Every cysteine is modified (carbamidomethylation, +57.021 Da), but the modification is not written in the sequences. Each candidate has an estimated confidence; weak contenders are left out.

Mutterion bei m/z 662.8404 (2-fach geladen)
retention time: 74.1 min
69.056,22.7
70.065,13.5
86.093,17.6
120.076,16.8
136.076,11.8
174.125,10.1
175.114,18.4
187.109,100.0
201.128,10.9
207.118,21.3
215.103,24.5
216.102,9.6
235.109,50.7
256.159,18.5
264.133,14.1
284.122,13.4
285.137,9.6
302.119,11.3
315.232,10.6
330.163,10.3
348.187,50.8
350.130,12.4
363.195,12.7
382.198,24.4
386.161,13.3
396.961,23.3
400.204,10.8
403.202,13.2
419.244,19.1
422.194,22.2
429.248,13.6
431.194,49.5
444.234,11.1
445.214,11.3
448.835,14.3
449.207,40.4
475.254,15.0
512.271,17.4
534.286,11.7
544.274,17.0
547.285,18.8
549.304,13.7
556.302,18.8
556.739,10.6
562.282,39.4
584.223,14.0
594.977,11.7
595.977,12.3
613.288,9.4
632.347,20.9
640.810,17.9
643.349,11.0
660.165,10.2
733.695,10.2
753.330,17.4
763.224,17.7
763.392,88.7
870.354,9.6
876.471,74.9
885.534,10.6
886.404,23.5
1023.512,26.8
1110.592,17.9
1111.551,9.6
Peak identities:
* 363.195 = y3 +TSR
* 549.304 = y5 +SV
* 763.392 = y7 +VD
* 382.198 = y7++
* 876.471 = y8 +I
* 512.271 = y9++ +F
* 1110.592 = y10 +S
* 215.103 = b2 +DV
* 449.207 = b4 +SF
* 562.282 = b5 +I
* 547.285 = y10-NH3++
* 284.122 = b3-H2O
* 431.194 = b4-H2O
* 544.274 = b5-H2O
* 643.349 = b6-H2O
* 187.109 = a2
* 534.286 = a5
* 475.254 = internal FIVD
Proposed sequence: DVSFIVDSVTSR
Match probability: 0.99
Molecular formula: C57H93N15O21 | Calculated mass: 1323.6670 Da | Mass error: -0.6 ppm | Explained intensity: 44% | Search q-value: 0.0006 | Protein match: Preprotein translocase subunit TatC (tatC2, I3R115) | Residues: 465-476 | Protein's organism: Haloferax mediterranei

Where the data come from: In terms of species, the sample is from Haloferax mediterranei ATCC 33500. Sample details: strain: R-4 (ATCC 33500); material: membrane fraction (detergent micelles); genotype: wild type; treatment: anaerobic with 50 mM nitrate (denitrifying); time: 6 days anaerobic incubation; medium: 20% salt water with 0.5% yeast extract; extract: Triton X-100 solubilised membrane proteins; method: reversed-phase peptide LC, positive ESI QTOF, Auto MS/MS. Protein cleavage by trypsin. Fragmentation: CID.